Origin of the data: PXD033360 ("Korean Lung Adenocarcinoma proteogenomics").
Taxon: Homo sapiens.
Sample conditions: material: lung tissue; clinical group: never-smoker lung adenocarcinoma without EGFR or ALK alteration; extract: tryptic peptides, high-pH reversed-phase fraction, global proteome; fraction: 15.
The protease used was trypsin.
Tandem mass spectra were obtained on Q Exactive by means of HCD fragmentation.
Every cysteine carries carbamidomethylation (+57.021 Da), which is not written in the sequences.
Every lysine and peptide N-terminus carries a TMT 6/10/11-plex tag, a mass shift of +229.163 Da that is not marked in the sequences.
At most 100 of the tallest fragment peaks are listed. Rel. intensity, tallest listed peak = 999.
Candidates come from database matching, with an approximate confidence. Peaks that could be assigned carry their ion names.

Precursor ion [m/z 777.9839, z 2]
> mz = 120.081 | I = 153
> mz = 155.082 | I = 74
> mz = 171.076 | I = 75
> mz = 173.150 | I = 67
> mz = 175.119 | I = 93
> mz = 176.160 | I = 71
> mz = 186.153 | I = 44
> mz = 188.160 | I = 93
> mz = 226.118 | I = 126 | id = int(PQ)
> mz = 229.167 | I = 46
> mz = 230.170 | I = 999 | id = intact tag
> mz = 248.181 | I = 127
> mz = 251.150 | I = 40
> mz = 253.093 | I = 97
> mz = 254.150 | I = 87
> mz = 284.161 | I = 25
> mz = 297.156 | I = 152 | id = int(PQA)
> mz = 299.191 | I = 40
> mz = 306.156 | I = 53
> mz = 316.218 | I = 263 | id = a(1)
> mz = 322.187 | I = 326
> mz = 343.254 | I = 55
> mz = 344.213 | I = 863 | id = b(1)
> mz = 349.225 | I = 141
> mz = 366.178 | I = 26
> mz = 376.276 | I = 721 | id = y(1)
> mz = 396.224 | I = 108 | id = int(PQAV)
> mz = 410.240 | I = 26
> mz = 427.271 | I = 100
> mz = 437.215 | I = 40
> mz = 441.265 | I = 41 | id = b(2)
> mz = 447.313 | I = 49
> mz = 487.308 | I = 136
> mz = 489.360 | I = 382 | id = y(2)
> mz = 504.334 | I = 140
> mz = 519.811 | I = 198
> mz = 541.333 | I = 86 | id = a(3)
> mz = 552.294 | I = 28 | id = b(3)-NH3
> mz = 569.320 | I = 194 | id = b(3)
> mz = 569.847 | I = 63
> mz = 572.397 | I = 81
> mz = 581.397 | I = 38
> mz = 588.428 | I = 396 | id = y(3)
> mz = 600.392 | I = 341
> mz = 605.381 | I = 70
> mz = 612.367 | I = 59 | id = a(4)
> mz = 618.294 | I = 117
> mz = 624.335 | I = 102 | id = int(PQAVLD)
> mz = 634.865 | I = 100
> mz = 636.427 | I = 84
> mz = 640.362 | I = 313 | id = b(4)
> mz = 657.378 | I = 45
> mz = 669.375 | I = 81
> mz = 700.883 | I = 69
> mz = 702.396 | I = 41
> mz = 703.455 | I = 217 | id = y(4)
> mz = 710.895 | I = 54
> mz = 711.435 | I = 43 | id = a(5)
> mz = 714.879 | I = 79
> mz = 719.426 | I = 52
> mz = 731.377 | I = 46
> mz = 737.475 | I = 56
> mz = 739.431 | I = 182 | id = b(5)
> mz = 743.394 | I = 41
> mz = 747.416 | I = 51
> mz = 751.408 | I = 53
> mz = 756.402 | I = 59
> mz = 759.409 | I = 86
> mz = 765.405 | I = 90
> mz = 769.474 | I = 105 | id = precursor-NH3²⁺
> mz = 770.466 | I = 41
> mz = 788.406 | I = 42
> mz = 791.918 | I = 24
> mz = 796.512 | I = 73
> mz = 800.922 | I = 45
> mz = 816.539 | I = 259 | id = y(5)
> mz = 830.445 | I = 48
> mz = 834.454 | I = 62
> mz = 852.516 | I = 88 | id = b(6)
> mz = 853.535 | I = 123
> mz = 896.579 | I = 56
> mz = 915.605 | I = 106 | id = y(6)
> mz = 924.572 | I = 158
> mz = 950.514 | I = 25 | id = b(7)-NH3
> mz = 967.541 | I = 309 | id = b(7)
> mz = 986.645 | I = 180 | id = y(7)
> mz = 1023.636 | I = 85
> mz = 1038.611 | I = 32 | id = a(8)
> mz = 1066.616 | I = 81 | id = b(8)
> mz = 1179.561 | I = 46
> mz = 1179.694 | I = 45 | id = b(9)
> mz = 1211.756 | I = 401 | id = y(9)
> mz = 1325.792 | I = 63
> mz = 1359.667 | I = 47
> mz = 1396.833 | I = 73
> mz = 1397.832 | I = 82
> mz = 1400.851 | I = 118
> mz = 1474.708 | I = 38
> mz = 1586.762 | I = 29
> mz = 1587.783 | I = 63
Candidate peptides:
1. NPQAVLDVLK (99%)
Mods: only the fixed ones | Elemental formula: C65[13C]8H125N15[15N]2O19 | Error: -0.9 ppm | Residues the ladder does not order: none